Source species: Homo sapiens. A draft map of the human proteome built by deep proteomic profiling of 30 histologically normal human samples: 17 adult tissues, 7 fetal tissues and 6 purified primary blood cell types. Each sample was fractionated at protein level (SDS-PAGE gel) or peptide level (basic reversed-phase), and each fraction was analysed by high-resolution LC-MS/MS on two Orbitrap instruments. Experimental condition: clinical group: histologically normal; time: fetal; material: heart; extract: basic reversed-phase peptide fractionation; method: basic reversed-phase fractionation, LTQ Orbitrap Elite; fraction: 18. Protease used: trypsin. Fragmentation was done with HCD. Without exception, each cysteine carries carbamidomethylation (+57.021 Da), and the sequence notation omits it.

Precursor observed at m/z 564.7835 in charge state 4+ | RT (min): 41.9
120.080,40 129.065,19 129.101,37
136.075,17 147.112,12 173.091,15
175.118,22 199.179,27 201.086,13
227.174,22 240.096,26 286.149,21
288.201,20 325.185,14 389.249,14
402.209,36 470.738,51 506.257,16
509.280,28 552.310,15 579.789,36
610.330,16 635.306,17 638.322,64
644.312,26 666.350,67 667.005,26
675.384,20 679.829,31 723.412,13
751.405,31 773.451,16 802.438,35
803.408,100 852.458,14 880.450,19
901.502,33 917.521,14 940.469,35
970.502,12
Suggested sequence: EQIRELEAEFAHHNYLTR (tentative); EQLRELEAEFAHHNYLTR (tentative)
I/L variants: identical fragment masses.
Neutral mass: 2255.105 Da
Peak assignments (first sequence):
imm(F): 120.080
imm(Y): 136.075
EA-CO internal: 173.091
y1: 175.118
EA internal: 201.086
b2-H2O: 240.096
RE internal: 286.149
y3: 389.249
y6^2: 402.209
y7^2: 470.738
y8^2: 506.257
b4-H2O: 509.280
y4: 552.310
y9^2: 579.789
y10-H2O^2: 635.306
b5-H2O: 638.322
y10^2: 644.312
y5: 666.350
y16^3: 667.005
y11^2: 679.829
b6-H2O: 751.405
y6: 803.408
b7-H2O: 880.450
y7: 940.469